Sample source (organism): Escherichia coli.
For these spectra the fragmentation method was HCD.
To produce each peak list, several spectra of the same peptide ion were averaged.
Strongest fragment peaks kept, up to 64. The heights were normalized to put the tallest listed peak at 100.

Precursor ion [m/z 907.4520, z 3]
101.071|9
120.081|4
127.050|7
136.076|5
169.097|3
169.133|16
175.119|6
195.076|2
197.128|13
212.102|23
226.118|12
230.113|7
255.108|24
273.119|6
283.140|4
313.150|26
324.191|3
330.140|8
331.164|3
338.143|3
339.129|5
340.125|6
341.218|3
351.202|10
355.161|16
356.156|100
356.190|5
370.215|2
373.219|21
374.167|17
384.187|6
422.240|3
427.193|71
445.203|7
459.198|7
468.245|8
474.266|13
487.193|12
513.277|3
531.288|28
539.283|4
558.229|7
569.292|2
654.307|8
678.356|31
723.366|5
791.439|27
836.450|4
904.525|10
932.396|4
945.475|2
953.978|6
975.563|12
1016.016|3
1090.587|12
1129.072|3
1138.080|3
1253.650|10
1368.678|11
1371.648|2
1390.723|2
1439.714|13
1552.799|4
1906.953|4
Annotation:
* 678.356 = y6
* 531.288 = y5
* 791.439 = y7
* 313.150 = b3-H2O
* 212.102 = b2-H2O
* 373.219 = y3
* 474.266 = y4
* 1439.714 = y13
* 975.563 = y9
* 1090.587 = y10
* 1368.678 = y12
* 1253.650 = y11
* 904.525 = y8
* 101.071 = imm. Q
* 230.113 = b2
* 175.119 = y1
* 384.187 = b4-H2O
* 356.190 = y3-NH3
* 136.076 = imm. Y
* 120.081 = imm. F
* 1552.799 = y14
* 331.164 = b3
* 513.277 = y5-H2O
Rank 1: TQTAPVATPQE[Carboxy]LADYDAIIFGTPTR
How sure: confident
Formula: C120H186N30O42; Explained intensity: 40%; Bonds covered: 15 of 24; From protein: NAD(P)H dehydrogenase (quinone) (wrbA, P0A8G6); Location: 55-79; Stretches of unproven order: T1-Q2, A4-E11, P23-T24